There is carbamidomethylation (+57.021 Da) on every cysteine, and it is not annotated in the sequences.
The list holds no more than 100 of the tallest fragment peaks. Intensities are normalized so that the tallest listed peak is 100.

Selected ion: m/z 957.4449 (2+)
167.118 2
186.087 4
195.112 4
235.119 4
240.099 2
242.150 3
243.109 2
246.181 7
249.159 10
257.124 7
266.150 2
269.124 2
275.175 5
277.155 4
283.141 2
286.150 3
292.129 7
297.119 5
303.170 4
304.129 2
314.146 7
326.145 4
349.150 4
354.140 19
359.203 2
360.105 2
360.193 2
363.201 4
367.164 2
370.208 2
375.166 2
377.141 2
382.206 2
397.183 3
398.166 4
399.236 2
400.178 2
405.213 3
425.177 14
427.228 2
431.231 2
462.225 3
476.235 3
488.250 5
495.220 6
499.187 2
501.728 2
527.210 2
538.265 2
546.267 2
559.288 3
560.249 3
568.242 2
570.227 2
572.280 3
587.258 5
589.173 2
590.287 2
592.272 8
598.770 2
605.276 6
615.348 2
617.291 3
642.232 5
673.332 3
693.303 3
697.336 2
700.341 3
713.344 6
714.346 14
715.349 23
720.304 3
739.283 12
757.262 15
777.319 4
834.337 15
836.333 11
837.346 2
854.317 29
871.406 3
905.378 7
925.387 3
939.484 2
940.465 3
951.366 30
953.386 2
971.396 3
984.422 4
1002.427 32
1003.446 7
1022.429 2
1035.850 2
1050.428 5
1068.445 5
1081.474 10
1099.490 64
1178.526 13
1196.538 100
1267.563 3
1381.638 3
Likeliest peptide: LYQGAGGAPPPAGGDEDDVK, almost certain
Elemental formula: C82H124N22O31 | Error: -2.6 ppm | Matched intensity: 53%
Fragment matches: [(167.118, "internal-PP-CO"), (186.087, "internal-QG"), (195.112, "internal-PP"), (243.109, "internal-GAGG"), (246.181, "y2"), (249.159, "a2"), (257.124, "internal-QGA"), (266.150, "internal-APP"), (277.155, "b2"), (283.141, "internal-GGAP"), (292.129, "internal-YQ"), (314.146, "internal-QGAG"), (349.150, "internal-YQG"), (360.105, "internal-DED"), (363.201, "internal-APPP"), (398.166, "internal-PAGGD"), (405.213, "b3"), (476.235, "y4"), (495.220, "internal-PPAGGD"), (501.728, "y10^2"), (527.210, "internal-PAGGDE"), (572.280, "b6-H2O"), (587.258, "y5-H2O"), (590.287, "b6"), (598.770, "y12^2"), (605.276, "y5"), (700.341, "b8-H2O"), (720.304, "y6"), (777.319, "y7"), (834.337, "y8"), (905.378, "y9"), (984.422, "y10-H2O"), (1002.427, "y10"), (1081.474, "y11-H2O"), (1099.490, "y11"), (1178.526, "y12-H2O"), (1196.538, "y12"), (1267.563, "y13"), (1381.638, "y15")]

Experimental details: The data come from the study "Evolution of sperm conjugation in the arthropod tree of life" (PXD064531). Experimental condition: organism: Cuerna striata; material: spermatostyles (pooled from several males); extract: SDS-PAGE gel slice, in-gel tryptic digest; fraction: gel slice 2. The proteins underwent trypsin digestion. The mass spectrometer used for acquisition was Orbitrap Fusion Lumos.